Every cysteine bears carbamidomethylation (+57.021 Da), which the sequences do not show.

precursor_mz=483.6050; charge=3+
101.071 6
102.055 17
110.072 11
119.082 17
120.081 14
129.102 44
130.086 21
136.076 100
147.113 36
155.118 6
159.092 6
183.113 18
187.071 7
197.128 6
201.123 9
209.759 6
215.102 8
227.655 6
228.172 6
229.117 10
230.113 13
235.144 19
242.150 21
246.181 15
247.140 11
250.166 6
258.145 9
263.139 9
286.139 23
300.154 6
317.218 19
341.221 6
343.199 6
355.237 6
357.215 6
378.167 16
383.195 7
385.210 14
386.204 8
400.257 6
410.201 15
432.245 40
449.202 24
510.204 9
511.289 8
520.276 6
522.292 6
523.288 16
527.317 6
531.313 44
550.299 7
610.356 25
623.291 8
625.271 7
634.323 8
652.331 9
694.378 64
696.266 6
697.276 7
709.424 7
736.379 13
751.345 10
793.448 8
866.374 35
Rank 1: VKDLAT[Formyl]VYVDAVK
Match confidence: 75%
Explained peaks: 147.113 -> y1, 246.181 -> y2, 317.218 -> y3, 432.245 -> y4, 531.313 -> y5, 694.378 -> y6, 793.448 -> y7, 228.172 -> b2, 343.199 -> b3, 527.317 -> b5, 129.102 -> y1-H2O, 130.086 -> y1-NH3, 286.139 -> internal VDA, 300.154 -> internal DLA, 357.215 -> internal KDL, 378.167 -> internal YVD, 385.210 -> internal VDAV, 449.202 -> internal YVDA, 136.076 -> immonium Y

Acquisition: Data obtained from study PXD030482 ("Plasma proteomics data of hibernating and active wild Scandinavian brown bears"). The material is from Ursus arctos arctos. Sample conditions: material: blood plasma (EDTA); extract: 50K MWCO filter permeate. The digestion used trypsin. The spectra come from Q Exactive HF, and fragmentation was by HCD.